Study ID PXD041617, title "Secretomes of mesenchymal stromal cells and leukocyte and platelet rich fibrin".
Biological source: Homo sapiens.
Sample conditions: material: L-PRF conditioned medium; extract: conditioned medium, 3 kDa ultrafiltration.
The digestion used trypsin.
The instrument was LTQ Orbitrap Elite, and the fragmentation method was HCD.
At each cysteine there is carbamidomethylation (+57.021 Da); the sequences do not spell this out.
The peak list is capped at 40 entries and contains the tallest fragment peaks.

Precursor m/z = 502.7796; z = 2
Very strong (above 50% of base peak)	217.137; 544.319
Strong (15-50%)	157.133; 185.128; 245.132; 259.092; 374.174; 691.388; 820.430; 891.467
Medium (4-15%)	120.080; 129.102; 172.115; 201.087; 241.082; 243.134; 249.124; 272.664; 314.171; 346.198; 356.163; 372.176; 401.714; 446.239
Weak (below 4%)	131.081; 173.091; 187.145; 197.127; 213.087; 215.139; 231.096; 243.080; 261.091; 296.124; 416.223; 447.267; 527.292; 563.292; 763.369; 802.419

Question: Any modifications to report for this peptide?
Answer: No, none.

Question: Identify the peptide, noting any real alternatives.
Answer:
#1 IAEFPSRGK (prob. 0.99)

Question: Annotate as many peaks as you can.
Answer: 120.080 = Imm-F | 129.102 = y1-H2O+ | 157.133 = a2+ | 173.091 = AE-CO internal | 185.128 = b2+ | 201.087 = AE internal | 272.664 = y5++ | 314.171 = b3+ | 346.198 = y6++ | 356.163 = EFP-H2O internal | 374.174 = EFP internal | 401.714 = y7-H2O++ | 446.239 = y8++ | 447.267 = y4+ | 527.292 = y5-NH3+ | 544.319 = y5+ | 691.388 = y6+ | 802.419 = y7-H2O+ | 820.430 = y7+ | 891.467 = y8+

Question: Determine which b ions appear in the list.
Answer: b2 and b3.

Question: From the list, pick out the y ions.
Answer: y4, y5, y6, y7 and y8.